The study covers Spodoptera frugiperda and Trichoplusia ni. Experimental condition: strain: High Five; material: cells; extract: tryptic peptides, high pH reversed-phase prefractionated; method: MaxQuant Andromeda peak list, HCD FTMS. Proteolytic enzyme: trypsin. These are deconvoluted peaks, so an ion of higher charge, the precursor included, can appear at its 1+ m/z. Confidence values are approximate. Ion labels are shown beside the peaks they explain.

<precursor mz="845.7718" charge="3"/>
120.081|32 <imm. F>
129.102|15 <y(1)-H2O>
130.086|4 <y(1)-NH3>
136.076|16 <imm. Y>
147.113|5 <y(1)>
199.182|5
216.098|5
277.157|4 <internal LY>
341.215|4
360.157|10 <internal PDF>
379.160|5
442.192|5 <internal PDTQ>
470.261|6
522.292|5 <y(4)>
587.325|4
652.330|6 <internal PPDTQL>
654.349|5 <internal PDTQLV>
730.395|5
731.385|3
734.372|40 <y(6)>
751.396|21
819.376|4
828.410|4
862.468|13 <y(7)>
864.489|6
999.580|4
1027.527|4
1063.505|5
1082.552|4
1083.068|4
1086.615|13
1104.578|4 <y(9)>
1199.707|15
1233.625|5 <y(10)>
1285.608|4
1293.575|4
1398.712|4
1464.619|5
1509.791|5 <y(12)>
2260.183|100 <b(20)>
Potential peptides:
* AGFPPDTQLVLYEEIKPDFVEK 90%
Modifications: none; Theoretical neutral mass: 2534.2945 Da; Mass error: -0.3 ppm; Matched intensity: 66%; Bonds covered: 8 of 21; Protein: Ubiquitin carboxyl-terminal hydrolase 7 (LOC113492018, A0A7E5V9X9); Residues: 740-761; Organism: Trichoplusia ni; Observed mass: 2534.294 Da; Stretches of unproven order: A1-V10, L11-Y12, E14-I15, P17-D18, F19-V20